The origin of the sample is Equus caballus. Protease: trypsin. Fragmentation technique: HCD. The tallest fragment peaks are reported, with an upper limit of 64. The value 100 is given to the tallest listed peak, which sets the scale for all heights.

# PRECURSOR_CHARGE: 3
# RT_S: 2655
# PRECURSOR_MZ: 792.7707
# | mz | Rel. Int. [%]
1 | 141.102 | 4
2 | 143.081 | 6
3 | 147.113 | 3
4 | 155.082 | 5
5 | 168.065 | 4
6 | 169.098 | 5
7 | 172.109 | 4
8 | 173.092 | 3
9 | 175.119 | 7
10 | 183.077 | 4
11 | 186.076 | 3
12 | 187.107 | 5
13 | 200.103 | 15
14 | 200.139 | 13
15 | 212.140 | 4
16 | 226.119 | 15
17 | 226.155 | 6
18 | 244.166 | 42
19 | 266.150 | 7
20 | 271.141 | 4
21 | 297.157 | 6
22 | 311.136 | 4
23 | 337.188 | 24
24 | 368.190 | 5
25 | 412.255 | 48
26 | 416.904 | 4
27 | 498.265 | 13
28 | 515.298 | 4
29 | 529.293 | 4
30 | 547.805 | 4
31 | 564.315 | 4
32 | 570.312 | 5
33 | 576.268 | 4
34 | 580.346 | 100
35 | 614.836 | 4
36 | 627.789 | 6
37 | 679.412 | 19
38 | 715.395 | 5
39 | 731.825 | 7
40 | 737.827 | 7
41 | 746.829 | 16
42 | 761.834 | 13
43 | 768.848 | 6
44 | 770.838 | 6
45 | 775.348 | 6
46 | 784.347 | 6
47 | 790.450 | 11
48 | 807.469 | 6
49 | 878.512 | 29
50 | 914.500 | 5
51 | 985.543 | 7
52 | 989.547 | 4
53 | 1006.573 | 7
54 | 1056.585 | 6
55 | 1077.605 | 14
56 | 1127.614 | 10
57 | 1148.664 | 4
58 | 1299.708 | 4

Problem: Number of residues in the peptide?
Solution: Peptide length = 25 residues.

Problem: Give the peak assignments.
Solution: y1 147.113, y2 244.166, y4 412.255, y6 580.346, y7 679.412, y8 807.469, y9 878.512, y10 1006.573, y11 1077.605, y12 1148.664, b2 200.139, b9 914.500, b10 985.543, b11 1056.585, b12 1127.614, b12(2+) 564.315, b13(2+) 614.836, b14 1299.708, y2-H2O 226.155, y8-NH3 790.450, y10-NH3 989.547, b5-H2O 498.265, internal PA-CO 141.102, internal AA 143.081, internal AT-H2O 155.082, internal PA 169.098, internal AQ-CO 172.109, internal AT 173.092, internal AQ 200.103, internal PAP 266.150, internal AQA 271.141, internal PAPA 337.188

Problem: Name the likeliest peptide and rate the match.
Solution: AKSQTKAQAAAATAAQAQVPAPAPK
Match confidence: 99%
Could also be: none in contention